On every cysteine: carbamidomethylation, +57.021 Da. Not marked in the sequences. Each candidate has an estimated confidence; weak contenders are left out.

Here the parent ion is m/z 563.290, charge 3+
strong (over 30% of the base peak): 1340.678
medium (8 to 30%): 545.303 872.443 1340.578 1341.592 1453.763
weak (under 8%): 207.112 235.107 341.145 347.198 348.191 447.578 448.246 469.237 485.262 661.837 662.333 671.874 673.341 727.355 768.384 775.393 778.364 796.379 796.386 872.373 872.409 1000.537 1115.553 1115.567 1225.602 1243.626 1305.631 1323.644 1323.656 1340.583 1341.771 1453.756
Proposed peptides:
1) SFIPQDKPTEPTATR (prob. 0.99)
PTMs: none; Explained intensity: 78%; Bonds covered: 10 of 14; Observed mass: 1686.848 Da; Order not shown by the fragments: S1-F2, T9-E10, A13-R15
Fragment assignments: 207.112 a2, 235.107 b2, 341.145 int PQD, 347.198 y3, 348.191 b3, 448.246 y4, 469.237 int PQDK, 485.262 y13+++, 545.303 y5, 661.837 y12-H2O++, 662.333 b12-H2O++, 775.393 y7, 872.443 y8, 1000.537 y9, 1115.567 y10, 1225.602 y11-H2O, 1243.626 y11, 1323.656 b12-H2O, 1340.678 y12, 1453.763 y13

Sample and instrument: enzyme=trypsin. The peptide ions were fragmented by CID; the mass spectrometer was autoflex.